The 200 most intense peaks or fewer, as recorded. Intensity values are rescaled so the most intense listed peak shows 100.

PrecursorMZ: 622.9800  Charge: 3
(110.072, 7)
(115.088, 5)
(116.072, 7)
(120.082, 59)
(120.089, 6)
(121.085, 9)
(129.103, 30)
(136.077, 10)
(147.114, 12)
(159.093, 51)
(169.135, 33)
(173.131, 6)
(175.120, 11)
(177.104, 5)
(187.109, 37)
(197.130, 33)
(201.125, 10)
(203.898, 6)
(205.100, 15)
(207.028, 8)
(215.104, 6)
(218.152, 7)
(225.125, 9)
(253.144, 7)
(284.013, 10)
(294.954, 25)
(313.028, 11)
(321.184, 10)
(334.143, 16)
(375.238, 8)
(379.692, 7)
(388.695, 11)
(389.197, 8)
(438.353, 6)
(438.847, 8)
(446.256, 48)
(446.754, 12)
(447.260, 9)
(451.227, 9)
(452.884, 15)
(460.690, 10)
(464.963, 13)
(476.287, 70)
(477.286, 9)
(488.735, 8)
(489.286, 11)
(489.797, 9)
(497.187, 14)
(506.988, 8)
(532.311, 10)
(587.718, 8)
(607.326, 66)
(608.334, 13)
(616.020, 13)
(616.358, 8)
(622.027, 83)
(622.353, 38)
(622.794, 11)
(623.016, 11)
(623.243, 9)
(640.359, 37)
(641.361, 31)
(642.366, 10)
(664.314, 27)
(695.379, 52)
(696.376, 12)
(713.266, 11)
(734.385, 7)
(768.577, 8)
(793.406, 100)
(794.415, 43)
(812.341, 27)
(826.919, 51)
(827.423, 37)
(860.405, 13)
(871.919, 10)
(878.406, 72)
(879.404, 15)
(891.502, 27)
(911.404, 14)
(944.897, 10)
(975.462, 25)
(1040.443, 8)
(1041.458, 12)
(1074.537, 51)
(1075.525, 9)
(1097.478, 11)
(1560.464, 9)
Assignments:
- y1 +R, 175.120
- y3 +VT, 375.238
- y4 +T, 476.287
- y5 +M, 607.326
- y6 +W, 793.406
- y13^2+, 826.919
- b2 +DV, 215.104
- b7, 878.406
- b8 +P, 975.462
- b9 +V, 1074.537
- y6-NH3^2+, 388.695
- b7-H2O, 860.405
- a2, 187.109
- int. PV-CO, 169.135
- int. VT-CO, 173.131
- int. PV, 197.130
- int. VT, 201.125
- immonium Y, 136.077
- immonium W, 159.093
- y6-NH3^2+ M+1, 389.197
- y5 M+1, 608.334
- y6 M+1, 794.415
- y13^2+ M+1, 827.423
- b7 M+1, 879.404
Proposed sequence: DVTQRYDPVWMTVTR
Confidence: near certain, 99%
Alternatives: none
Formula: C82H127N23O25S; Theoretical neutral mass: 1865.9094 Da; Observed mass: 1865.918 Da

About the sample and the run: organism=Homo sapiens. Peptides were generated by digestion with trypsin. Fragmentation used: HCD.